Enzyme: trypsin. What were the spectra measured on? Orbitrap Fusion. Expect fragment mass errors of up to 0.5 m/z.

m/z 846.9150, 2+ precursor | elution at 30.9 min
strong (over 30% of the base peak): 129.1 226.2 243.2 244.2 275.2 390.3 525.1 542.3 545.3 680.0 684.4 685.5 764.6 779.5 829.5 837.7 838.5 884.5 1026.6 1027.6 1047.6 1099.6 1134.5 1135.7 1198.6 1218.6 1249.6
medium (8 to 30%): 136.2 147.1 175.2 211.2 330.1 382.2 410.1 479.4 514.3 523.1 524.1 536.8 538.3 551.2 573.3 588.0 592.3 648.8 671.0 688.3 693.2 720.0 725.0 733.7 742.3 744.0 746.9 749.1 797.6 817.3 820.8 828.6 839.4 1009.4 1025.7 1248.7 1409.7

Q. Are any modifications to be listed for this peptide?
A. Negative.

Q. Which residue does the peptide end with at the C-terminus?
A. Lysine (K).

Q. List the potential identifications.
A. DSNKNSYSIFFDKK
Confidence: 99%

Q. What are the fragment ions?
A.
129.1 y1-H2O
275.2 y2
837.7 precursor-H2O^2
1047.6 y8
390.3 y3
684.4 y5
884.5 y7
1134.5 y9
542.3 b5-NH3
1248.7 y10
175.2 a2
136.2 imm(Y)
1009.4 b9
797.6 y6
147.1 y1

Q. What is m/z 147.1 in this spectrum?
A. For m/z 147.1, the assignment is y1: the last residue (K), charge 1+.

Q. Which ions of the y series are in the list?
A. y1, y2, y3, y5, y6, y7, y8, y9 and y10.